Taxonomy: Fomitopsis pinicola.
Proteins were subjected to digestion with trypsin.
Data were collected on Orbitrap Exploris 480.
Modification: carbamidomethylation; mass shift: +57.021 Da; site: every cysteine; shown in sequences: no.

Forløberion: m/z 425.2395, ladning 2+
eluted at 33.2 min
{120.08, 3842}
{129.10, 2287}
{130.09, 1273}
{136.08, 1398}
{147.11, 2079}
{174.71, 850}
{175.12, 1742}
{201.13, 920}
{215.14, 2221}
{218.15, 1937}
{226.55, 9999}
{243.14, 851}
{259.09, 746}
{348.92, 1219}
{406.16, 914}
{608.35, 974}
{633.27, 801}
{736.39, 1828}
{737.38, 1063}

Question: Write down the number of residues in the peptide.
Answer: It contains 7 residues.

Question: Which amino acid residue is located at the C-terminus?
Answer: It is lysine (K).

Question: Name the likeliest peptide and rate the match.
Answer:
- IEEFIAK (0.95)

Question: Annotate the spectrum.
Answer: 120.08 -> immonium F, 129.10 -> y1-H2O, 130.09 -> y1-NH3, 147.11 -> y1, 201.13 -> y2-NH3, 215.14 -> a2, 218.15 -> y2, 243.14 -> b2, 259.09 -> internal-EE, 406.16 -> internal-EEF, 736.39 -> y6

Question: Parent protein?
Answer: Uncharacterized protein (DAEQUDRAFT_768233, A0A165MWC7, Daedalea quercina), residues 147 to 153.